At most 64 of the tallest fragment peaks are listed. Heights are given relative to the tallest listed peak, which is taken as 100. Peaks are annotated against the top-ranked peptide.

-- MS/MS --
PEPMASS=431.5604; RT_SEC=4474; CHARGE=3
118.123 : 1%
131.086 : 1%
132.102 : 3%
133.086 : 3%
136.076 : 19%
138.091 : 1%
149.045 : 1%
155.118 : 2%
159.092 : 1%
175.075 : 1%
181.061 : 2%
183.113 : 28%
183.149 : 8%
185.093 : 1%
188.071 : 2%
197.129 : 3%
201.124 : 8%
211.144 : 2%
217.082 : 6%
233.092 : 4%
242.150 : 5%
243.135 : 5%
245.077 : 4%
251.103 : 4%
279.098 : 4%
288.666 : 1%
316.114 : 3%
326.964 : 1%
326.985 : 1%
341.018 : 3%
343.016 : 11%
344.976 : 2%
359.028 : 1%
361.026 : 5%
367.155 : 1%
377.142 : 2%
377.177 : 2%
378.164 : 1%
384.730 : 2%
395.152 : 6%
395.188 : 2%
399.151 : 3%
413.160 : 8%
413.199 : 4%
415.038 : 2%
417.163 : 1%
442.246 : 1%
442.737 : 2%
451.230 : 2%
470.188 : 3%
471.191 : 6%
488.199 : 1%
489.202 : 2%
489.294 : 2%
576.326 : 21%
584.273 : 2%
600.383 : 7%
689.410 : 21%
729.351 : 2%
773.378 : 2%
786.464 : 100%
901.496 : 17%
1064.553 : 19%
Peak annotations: y3 489.29; y4 576.33; y4++ 288.67; y5 689.41; y6 786.46; y7 901.50; y8 1064.55; y6-H2O++ 384.73; y7-H2O++ 442.25; y7-NH3++ 442.74; b4-H2O 489.20; a2 201.12; int. PL-CO 183.15; int. PL 211.14; int. YD-CO 251.10; int. YD 279.10; int. VYD 378.16; Imm-Y 136.08; Imm-W 159.09
Proposed sequence: EVYDPLSKRW, probability 99%
Mods: none
Formula: C60H89N15O17
Precursor mass error: +2.5 ppm
Matched intensity: 60%
Cleavages seen: 6 of 9
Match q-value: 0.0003
Protein's organism: Homo sapiens
Observed mass: 1291.659 Da

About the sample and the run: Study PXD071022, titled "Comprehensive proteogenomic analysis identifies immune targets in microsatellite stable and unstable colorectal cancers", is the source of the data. The sample comes from Homo sapiens. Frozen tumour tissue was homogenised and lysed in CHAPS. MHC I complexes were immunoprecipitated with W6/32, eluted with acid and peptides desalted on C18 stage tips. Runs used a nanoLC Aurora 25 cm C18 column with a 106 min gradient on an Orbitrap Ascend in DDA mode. Sample conditions: material: primary tumor tissue (large intestine); clinical group: colorectal adenocarcinoma; extract: HLA class I peptides (W6/32 immunoprecipitation). Digestion enzyme: none used. The measurements were made on Orbitrap Ascend.